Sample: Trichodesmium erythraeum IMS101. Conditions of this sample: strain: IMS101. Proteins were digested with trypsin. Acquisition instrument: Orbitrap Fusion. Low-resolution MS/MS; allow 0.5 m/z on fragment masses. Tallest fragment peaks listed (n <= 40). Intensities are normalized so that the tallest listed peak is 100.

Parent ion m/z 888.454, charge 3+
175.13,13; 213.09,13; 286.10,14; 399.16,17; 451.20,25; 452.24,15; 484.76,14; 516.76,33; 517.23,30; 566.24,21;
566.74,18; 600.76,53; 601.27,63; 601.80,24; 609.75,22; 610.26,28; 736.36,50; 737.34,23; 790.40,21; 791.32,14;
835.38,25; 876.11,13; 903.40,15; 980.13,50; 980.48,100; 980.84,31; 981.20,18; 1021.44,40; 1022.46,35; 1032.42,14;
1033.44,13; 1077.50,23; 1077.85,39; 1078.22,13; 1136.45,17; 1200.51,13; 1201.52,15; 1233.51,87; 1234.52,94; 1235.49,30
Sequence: DSTVIHHIEVSLVPDWVGLDFER - confident, 98%
Chemical formula: C121H183N31O37
Matched intensity: 43%
Backbone bonds with an ion: 13 of 22
Source protein: Lipocalin-like domain-containing protein (Tery_3823, Q10Y07)
Protein positions: 112-134
Interpreted peaks:
- 175.13: y1
- 451.20: y3
- 566.24: y4
- 736.36: y6
- 835.38: y7
- 1021.44: y8
- 1136.45: y9
- 1233.51: y10
- 790.40: b7
- 903.40: b8
- 1032.42: b9
- 516.76: b9++
- 566.74: b10++
- 609.75: b11++
- 1200.51: b11-H2O
- 600.76: b11-H2O++
- 286.10: b3-H2O or y2-H2O
- 737.34: y6 M+1
- 791.32: b7 M+1